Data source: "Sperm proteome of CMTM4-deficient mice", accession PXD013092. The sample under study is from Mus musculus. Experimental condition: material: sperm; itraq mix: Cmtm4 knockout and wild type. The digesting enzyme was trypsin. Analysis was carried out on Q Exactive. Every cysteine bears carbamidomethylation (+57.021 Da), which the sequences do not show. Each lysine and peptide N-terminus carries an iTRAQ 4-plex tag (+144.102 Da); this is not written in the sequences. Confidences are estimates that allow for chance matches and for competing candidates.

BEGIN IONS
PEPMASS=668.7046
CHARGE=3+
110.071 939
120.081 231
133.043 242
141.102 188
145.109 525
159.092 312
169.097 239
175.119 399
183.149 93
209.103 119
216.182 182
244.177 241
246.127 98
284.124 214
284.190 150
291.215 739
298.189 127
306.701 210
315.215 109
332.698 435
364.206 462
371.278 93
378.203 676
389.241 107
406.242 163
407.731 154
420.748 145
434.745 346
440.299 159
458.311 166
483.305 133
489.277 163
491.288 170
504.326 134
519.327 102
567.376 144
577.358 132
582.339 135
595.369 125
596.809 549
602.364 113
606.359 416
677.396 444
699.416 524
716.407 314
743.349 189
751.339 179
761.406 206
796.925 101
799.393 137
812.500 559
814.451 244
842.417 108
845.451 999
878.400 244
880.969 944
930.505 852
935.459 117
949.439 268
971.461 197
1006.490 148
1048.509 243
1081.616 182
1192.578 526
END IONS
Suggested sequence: VAPAPAGVFTDIPISNIR + a sodium ion in place of a proton (+21.982 Da) (site open) (90%)
Protein match: Dihydrolipoyllysine-residue acetyltransferase component of pyruvate dehydrogenase complex, mitochondrial (Dlat, Q8BMF4) | Residues: 407-424 | Taxon: Mus musculus
Interpreted peaks:
120.081: immonium F
145.109: intact tag
175.119: y1
216.182: a1
244.177: b1
315.215: b2
483.305: b4
489.277: y4
602.364: y5
699.416: y6
761.406: y14(2+)
796.925: y15(2+)
812.500: y7
845.451: y16(2+)
880.969: y17(2+)